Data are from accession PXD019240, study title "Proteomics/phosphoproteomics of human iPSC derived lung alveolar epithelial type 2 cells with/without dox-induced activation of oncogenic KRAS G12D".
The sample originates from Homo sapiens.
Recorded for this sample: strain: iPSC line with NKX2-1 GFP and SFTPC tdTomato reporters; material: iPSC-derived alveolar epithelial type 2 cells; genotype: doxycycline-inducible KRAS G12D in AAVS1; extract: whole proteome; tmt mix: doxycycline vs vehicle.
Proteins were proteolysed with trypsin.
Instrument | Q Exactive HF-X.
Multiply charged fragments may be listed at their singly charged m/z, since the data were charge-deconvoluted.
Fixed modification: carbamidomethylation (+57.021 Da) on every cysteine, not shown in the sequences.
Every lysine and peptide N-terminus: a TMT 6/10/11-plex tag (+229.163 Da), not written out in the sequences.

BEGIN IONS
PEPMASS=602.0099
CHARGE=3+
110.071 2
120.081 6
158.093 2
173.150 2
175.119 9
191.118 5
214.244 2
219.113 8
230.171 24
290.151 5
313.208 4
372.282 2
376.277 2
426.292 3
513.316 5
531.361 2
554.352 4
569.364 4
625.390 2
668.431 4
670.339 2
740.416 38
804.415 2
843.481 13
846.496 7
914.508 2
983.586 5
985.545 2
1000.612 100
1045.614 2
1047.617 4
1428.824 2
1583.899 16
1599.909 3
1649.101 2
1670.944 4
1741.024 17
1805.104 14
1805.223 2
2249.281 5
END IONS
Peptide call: M[Oxidation]LQADPNKVSAR (0.60); or other (0.40)
Precursor neutral mass: 1803.008 Da
Peaks accounted for: 1000.612 [y7], 740.416 [b5-CH4SO], 230.171 [intact tag], 175.119 [y1], 983.586 [y7-NH3], 554.352 [b3-CH4SO], 569.364 [PNK internal], 668.431 [PNKV internal], 426.292 [b2-CH4SO], 804.415 [b5], 625.390 [b4-CH4SO], 158.093 [y1-NH3]